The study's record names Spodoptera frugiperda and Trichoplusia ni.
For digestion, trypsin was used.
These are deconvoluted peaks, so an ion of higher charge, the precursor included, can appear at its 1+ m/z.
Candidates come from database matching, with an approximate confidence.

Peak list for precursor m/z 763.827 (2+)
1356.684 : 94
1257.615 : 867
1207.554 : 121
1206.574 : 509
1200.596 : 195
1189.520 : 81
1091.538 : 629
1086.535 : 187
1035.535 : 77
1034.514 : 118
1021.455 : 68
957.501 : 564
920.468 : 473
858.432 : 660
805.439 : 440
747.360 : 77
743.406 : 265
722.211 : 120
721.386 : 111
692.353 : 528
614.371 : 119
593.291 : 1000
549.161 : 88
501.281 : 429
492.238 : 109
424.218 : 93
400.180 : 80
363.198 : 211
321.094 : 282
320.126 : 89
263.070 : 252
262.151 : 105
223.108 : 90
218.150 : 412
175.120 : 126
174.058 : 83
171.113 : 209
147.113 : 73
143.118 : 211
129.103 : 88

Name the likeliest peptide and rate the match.
(ac)-MM(ox)DGNDLVTETSR
Assignment confidence: probable, 95%
Other candidates: (ac)-M(ox)MDGNDLVTETSR - unlikely, 5%
The peaks do not settle the modification site.

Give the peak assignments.
y5 593.291 | y10 1091.538 | y6 692.353 | y11 1206.574 | y8 920.468 | y7 805.439 | b2 321.094 | int M(ox)D 263.070 | y3 363.198 | y1 175.120 | b6 722.211 | y9 1034.514 | y4 492.238 | y2 262.151 | b1 174.058 | y11-NH3 1189.520 | int GNDL 400.180